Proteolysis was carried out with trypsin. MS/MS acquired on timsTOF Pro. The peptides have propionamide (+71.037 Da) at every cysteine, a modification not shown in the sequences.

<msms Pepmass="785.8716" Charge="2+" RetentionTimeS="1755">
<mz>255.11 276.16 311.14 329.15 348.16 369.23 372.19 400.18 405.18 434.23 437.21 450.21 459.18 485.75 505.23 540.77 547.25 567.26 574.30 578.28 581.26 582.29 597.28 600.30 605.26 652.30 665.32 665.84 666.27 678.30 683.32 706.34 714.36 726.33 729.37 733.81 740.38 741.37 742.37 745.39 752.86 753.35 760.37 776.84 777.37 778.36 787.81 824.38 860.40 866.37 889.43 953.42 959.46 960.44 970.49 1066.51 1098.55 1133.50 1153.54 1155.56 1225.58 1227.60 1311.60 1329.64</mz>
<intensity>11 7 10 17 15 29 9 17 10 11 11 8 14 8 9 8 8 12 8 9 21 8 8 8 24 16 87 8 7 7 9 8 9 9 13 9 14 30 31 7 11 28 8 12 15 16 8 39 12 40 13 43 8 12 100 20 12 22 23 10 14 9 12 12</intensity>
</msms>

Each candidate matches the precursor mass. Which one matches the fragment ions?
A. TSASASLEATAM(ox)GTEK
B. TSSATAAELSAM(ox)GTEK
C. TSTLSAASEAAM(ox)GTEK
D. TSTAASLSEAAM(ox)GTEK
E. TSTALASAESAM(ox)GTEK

TSASASLEATAM(ox)GTEK, option A.

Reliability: secure, 99%
Peak annotations: [(276.16, "y2"), (329.15, "b4-H2O"), (400.18, "b5-H2O"), (434.23, "y4"), (505.23, "b6"), (581.26, "y5"), (600.30, "b7-H2O"), (652.30, "y6"), (683.32, "y14-NH3++"), (726.33, "y15-H2O++"), (753.35, "y7"), (824.38, "y8"), (889.43, "y9-CH4SO"), (953.42, "y9"), (1066.51, "y10"), (1153.54, "y11"), (1311.60, "y13")]